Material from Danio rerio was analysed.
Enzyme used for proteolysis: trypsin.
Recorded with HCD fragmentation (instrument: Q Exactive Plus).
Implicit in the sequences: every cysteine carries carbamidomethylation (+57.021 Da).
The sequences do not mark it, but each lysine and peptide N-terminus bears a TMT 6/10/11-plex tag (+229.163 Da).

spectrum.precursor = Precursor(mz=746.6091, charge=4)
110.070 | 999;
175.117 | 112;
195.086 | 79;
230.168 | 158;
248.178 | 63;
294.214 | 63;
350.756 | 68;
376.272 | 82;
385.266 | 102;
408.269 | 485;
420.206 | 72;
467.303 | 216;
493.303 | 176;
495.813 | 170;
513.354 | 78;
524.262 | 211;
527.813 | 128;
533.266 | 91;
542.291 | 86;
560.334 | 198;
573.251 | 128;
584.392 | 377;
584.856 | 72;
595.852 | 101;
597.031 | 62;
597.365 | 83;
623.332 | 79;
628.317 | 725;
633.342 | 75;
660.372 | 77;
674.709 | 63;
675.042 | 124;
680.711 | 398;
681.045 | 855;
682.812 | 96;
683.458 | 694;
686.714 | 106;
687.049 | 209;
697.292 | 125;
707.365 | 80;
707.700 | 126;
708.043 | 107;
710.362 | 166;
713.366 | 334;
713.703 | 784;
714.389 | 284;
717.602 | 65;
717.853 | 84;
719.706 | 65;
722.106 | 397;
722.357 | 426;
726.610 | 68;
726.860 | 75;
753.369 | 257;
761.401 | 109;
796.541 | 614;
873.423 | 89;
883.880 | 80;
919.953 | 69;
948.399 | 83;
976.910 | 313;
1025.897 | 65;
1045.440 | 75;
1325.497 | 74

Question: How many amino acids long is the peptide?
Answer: It contains 25 residues.

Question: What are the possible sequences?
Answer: LGLAVIHGEAESDMADGRHS[+79.9663]PPCVR
Match confidence: 99%

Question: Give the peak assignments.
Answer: Imm-H = 110.070; y1 = 175.117; HG internal = 195.086; whole tag = 230.168; b7^2+ = 467.303; b8^2+ = 495.813; b3 = 513.354; y9-H3PO4^2+ = 524.262; b9^2+ = 560.334; y9^2+ = 573.251; b4 = 584.392; b10^2+ = 595.852; y5 = 628.317; b11^2+ = 660.372; y12-H3PO4^2+ = 682.812; b5 = 683.458; precursor-H3PO4^4+ = 722.106; precursor-H3PO4^4+ 13C = 722.357; b13^2+ = 761.401; b6 = 796.541; y16-H3PO4^2+ = 883.880; b16^2+ = 919.953; y17-H3PO4^2+ = 948.399; y18-H3PO4^2+ = 976.910; y18^2+ = 1025.897; y19-H3PO4^2+ = 1045.440

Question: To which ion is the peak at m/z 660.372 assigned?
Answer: That's b11^2+ at m/z 660.372, in other words the first 11 residues (LGLAVIHGEAE), charge 2+.

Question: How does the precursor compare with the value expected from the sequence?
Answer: We calculate m/z 746.6084, so the error is +1.0 ppm.

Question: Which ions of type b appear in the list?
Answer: b3, b4, b5, b6, b7, b8, b9, b10, b11, b13 and b16.